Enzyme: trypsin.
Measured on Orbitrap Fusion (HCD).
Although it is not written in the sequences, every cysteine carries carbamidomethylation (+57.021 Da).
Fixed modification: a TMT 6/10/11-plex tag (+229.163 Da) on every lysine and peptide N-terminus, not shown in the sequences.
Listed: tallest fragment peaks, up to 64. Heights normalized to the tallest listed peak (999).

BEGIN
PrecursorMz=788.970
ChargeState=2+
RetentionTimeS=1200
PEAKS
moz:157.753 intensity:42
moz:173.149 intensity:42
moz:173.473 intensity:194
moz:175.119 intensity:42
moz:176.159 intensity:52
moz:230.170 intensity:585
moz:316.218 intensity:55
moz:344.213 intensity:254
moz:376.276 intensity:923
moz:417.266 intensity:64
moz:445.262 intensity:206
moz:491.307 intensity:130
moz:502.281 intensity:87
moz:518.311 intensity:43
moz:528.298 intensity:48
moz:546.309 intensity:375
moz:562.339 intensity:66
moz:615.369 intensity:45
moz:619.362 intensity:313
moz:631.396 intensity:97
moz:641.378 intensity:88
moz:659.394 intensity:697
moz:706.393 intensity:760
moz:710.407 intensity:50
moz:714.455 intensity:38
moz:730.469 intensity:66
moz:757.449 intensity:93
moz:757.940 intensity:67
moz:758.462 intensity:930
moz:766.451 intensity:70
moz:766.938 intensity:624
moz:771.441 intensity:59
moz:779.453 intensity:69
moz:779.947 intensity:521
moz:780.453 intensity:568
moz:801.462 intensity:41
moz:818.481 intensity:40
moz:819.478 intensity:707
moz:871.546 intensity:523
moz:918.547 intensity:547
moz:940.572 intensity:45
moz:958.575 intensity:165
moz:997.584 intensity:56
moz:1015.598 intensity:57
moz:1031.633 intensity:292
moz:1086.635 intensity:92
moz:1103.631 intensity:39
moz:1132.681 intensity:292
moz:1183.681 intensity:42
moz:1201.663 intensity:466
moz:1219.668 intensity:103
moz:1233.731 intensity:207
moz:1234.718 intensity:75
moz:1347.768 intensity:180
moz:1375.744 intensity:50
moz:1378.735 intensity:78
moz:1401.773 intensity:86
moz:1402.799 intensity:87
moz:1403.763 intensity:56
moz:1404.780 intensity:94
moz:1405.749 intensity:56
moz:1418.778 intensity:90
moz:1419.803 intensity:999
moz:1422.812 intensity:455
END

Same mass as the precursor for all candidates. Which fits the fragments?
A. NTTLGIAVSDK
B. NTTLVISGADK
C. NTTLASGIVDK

Choice B, NTTLVISGADK.

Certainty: firm, 99%
Ions assigned: y1 (376.276); y2 (491.307); y3 (562.339); y4 (619.362); y5 (706.393); y6 (819.478); y7 (918.547); y8 (1031.633); y9 (1132.681); y10 (1233.731); b1 (344.213); b2 (445.262); b3 (546.309); b4 (659.394); b5 (758.462); b6 (871.546); b7 (958.575); b8 (1015.598); b9 (1086.635); b10 (1201.663); y6-18 (801.462); b3-18 (528.298); b4-18 (641.378); b7-18 (940.572); b8-18 (997.584); a1 (316.218); a2 (417.266); a3 (518.311); a4 (631.396); a5 (730.469); precursor-17^2+ (780.453); tag ion (230.170)